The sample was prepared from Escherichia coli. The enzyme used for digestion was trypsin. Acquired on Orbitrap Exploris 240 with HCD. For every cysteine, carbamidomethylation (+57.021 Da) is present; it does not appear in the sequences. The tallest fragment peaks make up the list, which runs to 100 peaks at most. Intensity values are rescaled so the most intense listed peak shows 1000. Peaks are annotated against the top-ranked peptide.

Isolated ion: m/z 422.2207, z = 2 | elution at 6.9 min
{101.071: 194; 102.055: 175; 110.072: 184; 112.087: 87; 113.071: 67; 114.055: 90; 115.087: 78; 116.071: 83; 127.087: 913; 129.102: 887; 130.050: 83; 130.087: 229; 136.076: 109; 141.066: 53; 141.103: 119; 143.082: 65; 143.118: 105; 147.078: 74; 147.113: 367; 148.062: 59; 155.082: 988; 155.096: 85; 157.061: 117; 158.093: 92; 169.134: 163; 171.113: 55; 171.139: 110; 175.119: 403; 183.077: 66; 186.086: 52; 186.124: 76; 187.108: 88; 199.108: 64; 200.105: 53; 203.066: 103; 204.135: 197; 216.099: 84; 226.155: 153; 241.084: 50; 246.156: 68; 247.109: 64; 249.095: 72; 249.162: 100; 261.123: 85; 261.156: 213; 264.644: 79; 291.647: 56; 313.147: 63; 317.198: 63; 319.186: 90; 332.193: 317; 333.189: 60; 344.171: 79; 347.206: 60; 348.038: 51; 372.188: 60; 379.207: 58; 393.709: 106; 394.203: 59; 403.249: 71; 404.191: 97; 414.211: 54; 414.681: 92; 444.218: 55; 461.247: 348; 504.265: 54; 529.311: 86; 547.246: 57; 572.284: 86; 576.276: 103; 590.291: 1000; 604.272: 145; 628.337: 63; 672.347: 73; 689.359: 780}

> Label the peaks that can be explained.
y1	175.119
y2	246.156
y3	347.206
y4	461.247
y5	590.291
y6	689.359
y7++	393.709
b2	155.082
y1-NH3	158.093
y4-NH3	444.218
y5-H2O	572.284
a2	127.087
a3	226.155
NT internal	216.099
imm(E)	102.055
imm(R-NH3)	112.087

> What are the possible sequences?
  GPVENTAR | very high, 99%